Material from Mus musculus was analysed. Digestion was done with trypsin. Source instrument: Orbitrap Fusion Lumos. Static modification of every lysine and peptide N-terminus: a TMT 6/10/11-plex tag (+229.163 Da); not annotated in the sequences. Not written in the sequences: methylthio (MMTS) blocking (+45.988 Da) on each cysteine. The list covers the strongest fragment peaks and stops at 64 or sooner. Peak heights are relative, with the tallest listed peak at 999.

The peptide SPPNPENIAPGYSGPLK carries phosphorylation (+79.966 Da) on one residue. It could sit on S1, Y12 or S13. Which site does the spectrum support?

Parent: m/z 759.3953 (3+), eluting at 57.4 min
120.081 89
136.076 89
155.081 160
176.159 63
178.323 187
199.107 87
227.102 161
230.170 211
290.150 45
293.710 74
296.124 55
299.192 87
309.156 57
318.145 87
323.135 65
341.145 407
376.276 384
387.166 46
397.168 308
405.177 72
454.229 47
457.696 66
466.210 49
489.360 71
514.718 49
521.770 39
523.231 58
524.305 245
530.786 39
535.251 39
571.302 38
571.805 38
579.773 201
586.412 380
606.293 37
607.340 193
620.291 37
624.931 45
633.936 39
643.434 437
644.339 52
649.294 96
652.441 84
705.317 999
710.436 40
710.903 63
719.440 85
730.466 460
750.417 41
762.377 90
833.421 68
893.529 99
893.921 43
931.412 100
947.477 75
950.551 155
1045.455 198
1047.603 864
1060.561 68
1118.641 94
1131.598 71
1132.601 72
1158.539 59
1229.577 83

Modified at S1: S[Phospho]PPNPENIAPGYSGPLK. Ion(s) b1 at 397.168, b4 at 705.317 and y8 at 1047.603: match for S1, no match for Y12. With the modification on S1 there is a fit to b4 at 705.317, y5 at 730.466 and y8 at 1047.603; with it on S13 there is not.

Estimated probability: 99%
Peak labels:
- 705.32: b4
- 1047.60: y8
- 730.47: y5
- 643.43: y4
- 341.15: NPE internal
- 376.28: y1
- 586.41: y3
- 397.17: b1
- 524.31: y8^2+
- 230.17: tag ion
- 1045.46: b7
- 607.34: b4-98
- 227.10: PE internal
- 155.08: PG internal
- 950.55: y7
- 931.41: b6
- 893.53: y6
- 649.29: PPNPEN internal
- 1118.64: y9
- 136.08: Imm-Y
- 318.15: PGY internal
- 199.11: PE-28 internal
- 1229.58: b9
- 947.48: b7-98
- 293.71: y3^2+
- 405.18: PGYS internal
- 1132.60: b9-98 13C
- 489.36: y2
- 1131.60: b9-98
- 1060.56: b8-98
- 323.14: NPE-18 internal
- 1158.54: b8
- 309.16: PPN internal
- 454.23: PENI internal
- 535.25: PPNPE internal